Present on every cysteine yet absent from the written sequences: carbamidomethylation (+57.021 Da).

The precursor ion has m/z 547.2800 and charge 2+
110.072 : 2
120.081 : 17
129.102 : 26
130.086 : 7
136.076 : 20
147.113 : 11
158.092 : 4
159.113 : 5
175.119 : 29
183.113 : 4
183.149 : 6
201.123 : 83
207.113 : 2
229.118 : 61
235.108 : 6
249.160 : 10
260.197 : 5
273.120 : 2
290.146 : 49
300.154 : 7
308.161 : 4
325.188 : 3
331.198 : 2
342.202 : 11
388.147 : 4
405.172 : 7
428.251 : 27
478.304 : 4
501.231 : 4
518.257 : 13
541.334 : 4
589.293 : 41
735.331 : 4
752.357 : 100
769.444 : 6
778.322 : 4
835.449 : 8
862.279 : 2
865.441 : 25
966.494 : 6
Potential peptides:
  DLIYALDDR (99%)
PTMs: none
Molecular formula: C48H76N12O17
Monoisotopic mass: 1092.5451 Da
Precursor error: +0.3 ppm
Matched intensity: 74%
Bond coverage: 7 of 8
Fragment assignments: imm Y at 136.076, y1-NH3 at 158.092, y1 at 175.119, a2 at 201.123, internal YA-CO at 207.113, b2 at 229.118, internal YA at 235.108, y2-NH3 at 273.120, y2 at 290.146, internal ALD at 300.154, b3 at 342.202, y3-NH3 at 388.147, y3 at 405.172, y4-NH3 at 501.231, y4 at 518.257, y5 at 589.293, y6-NH3 at 735.331, y6 at 752.357, y7 at 865.441

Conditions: Protein digestion was performed with trypsin. MS used: Q Exactive.